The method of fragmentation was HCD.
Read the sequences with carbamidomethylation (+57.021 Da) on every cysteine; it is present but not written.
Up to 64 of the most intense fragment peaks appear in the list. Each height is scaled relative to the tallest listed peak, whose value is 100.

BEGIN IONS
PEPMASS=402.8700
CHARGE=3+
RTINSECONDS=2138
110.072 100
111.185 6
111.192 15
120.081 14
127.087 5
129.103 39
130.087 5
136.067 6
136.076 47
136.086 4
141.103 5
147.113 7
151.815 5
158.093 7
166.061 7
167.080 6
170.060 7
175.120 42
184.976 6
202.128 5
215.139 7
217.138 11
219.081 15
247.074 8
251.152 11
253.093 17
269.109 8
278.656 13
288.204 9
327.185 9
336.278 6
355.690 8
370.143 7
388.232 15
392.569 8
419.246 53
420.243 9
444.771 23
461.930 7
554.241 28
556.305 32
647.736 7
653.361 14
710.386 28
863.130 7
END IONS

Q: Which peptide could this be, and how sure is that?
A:
1. HDMLGPHMLR (confidence 90%)

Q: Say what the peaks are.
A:
mz,ion
110.072,imm. H
158.093,y1-NH3
175.120,y1
219.081,DM-CO internal
247.074,DM internal
253.093,b2
269.109,HM internal
278.656,y4 2+
288.204,y2
327.185,y5 2+
355.690,y6 2+
419.246,y3
554.241,b5
556.305,y4
653.361,y5
710.386,y6

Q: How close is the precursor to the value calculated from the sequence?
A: A theoretical m/z of 402.8672 puts the error at +7.0 ppm.

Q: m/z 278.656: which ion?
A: Peak m/z 278.656 -> y4 2+: the last 4 residues (HMLR), charge 2+.

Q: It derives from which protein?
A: Chromodomain-helicase-DNA-binding protein 4 (CHD4, Q14839), residues 947 to 956.

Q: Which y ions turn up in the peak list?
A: y1, y2, y3, y4, y5 and y6.